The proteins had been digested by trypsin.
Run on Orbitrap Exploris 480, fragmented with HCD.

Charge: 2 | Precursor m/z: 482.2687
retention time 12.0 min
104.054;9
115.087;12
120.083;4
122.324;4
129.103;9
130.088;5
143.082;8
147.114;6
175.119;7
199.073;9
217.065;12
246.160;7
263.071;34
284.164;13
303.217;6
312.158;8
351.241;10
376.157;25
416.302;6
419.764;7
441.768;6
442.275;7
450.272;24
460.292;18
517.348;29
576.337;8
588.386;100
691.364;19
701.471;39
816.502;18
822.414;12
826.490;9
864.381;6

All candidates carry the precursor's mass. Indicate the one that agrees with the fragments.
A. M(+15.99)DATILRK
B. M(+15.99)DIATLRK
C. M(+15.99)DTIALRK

Choice B (M(+15.99)DIATLRK). How many b and y ions does each candidate match? 7 for A, 10 for B and 7 for C.

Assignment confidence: 0.99
Peak identities: y5 at 588.386 | y6 at 701.471 | b2 at 263.071 | y4 at 517.348 | b3 at 376.157 | p-CH4SO 2+ at 450.272 | y7 at 816.502 | y6 2+ at 351.241 | b2-CH4SO at 199.073 | imm. M at 104.054 | y1-H2O at 129.103 | b3-CH4SO at 312.158 | y1 at 147.114 | y2 at 303.217 | y3 at 416.302 | y1-NH3 at 130.088